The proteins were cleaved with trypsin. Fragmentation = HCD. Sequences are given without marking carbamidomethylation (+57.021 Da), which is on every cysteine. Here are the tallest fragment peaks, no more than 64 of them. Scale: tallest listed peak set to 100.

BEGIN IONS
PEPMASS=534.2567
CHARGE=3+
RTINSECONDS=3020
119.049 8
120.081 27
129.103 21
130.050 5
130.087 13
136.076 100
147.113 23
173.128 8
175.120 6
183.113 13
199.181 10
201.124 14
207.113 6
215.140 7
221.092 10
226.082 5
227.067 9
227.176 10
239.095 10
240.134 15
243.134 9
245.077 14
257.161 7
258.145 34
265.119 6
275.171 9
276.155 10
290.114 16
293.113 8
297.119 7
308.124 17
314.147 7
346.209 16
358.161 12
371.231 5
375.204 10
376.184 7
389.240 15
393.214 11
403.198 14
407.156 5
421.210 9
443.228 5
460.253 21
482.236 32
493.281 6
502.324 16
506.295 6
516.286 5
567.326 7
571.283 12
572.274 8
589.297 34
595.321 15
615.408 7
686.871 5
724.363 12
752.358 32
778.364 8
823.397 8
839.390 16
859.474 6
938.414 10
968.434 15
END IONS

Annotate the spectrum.
y1-H2O 129.103; y1-NH3 130.087; immonium Y 136.076; y1 147.113; int(SI-CO) 173.128; int(SI-H2O) 183.113; int(IL-CO) 199.181; int(SI) 201.124; int(LE-CO) 215.140; b2 221.092; int(ED-H2O) 227.067; int(IL) 227.176; int(LE) 243.134; int(ED) 245.077; y2-H2O 257.161; y2-NH3 258.145; int(YE-CO) 265.119; y2 275.171; b3-H2O 290.114; int(YE) 293.113; b3 308.124; int(NAQ) 314.147; y3 346.209; int(LED) 358.161; int(GSIL) 371.231; a4 393.214; b4-H2O 403.198; int(YEN) 407.156; b4 421.210; y4-NH3 443.228; y4 460.253; b5-H2O 516.286; y5-H2O 571.283; y5-NH3 572.274; y5 589.297; y6 752.358; b7 778.364; y7 823.397; y8 938.414

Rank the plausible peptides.
YGSILEDAYENAQK
How sure: secure, 99%
Looks chimeric with: EVDRLEDELLLEK (3+), giving y2 276.155; y3 389.240; y4 502.324; y5 615.408; y7 859.474